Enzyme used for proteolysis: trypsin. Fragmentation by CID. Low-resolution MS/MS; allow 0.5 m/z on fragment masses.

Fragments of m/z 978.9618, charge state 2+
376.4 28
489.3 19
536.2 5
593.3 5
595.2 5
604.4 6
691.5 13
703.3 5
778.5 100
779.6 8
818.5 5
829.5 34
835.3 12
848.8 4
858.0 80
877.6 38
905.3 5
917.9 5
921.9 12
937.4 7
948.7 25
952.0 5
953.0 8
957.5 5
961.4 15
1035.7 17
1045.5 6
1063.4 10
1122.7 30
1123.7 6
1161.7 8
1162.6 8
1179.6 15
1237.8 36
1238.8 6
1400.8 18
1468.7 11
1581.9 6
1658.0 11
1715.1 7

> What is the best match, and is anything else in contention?
NQGPC(cam)YDSSAVSSDIK(tmt)
Est. probability: 99%
Competing matches: none in contention

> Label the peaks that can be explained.
y1 at 376.4, y2 at 489.3, y3 at 604.4, y4 at 691.5, b6-NH3 at 703.3, y5 at 778.5, y5 13C at 779.6, b7-NH3 at 818.5, y13^2 at 829.5, b7 at 835.3, y14^2 at 858.0, y6 at 877.6, b8-NH3 at 905.3, y15^2 at 921.9, y7 at 948.7, y8 at 1035.7, b10-NH3 at 1063.4, y9 at 1122.7, y9 13C at 1123.7, b11-H2O at 1161.7, b11-NH3 at 1162.6, b11 at 1179.6, y10 at 1237.8, y10 13C at 1238.8, y11 at 1400.8, b14 at 1468.7, b15 at 1581.9, y13 at 1658.0, y14 at 1715.1